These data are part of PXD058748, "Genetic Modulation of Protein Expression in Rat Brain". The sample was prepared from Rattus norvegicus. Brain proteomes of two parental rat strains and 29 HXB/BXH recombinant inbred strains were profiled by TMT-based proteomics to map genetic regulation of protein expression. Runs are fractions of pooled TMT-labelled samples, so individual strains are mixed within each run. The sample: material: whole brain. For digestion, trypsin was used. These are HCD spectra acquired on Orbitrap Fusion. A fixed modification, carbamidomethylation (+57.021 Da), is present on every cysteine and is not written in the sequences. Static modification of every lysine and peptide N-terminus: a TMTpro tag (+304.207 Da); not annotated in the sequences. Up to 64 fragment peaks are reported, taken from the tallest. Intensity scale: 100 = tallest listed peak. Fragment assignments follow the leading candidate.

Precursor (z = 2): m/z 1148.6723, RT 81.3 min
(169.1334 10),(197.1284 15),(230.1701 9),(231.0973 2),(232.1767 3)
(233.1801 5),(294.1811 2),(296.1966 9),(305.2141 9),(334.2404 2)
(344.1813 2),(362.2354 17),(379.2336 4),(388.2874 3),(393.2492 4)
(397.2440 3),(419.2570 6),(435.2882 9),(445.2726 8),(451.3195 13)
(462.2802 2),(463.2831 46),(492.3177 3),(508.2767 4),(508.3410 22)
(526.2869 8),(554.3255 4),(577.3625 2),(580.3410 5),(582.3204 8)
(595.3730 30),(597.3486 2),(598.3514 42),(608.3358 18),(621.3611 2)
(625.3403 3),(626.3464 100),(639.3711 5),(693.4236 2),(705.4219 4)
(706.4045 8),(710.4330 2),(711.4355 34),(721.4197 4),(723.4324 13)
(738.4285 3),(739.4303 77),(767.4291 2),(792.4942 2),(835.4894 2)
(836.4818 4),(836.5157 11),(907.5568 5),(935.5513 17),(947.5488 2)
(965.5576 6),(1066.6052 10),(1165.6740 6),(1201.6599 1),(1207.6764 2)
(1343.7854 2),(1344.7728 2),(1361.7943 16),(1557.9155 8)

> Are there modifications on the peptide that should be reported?
The answer is no.

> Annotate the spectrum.
169.1334 = PV-28 internal, 197.1284 = PV internal, 231.0973 = TE internal, 294.1811 = PVP internal, 296.1966 = VPV internal, 305.2141 = whole tag, 334.2404 = a1, 344.1813 = TEL internal, 362.2354 = b1, 393.2492 = PVPV internal, 397.2440 = PVVT internal, 435.2882 = a2, 445.2726 = b2-18, 451.3195 = y1, 463.2831 = b2, 492.3177 = PVPVV internal, 508.3410 = y2, 526.2869 = PVVTE internal, 577.3625 = y3-18, 595.3730 = y3, 598.3514 = a3, 608.3358 = b3-18, 626.3464 = b3, 639.3711 = PVVTEL internal, 705.4219 = y4-18, 706.4045 = y4-17, 711.4355 = a4, 721.4197 = b4-18, 723.4324 = y4, 739.4303 = b4, 836.4818 = b5, 836.5157 = y5, 907.5568 = a6, 935.5513 = b6, 947.5488 = y6-18, 965.5576 = y6, 1066.6052 = y7, 1165.6740 = y8, 1343.7854 = y10-18, 1344.7728 = y10-17, 1361.7943 = y10, 1557.9155 = y12

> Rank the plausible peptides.
GTYIPVPVVTELQSGK
How sure: very strong, 99%

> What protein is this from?
Coagulation factor XIII A chain (F13a1, O08619), residues 115 to 130.

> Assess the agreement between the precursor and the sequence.
The calculated m/z equals 1148.6740; accordingly, the error equals -1.5 ppm.

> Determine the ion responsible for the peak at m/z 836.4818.
Identity of m/z 836.4818: b5 - the first 5 residues (GTYIP), charge 1+.

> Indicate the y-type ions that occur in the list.
y1, y2, y3, y4, y5, y6, y7, y8, y10 and y12.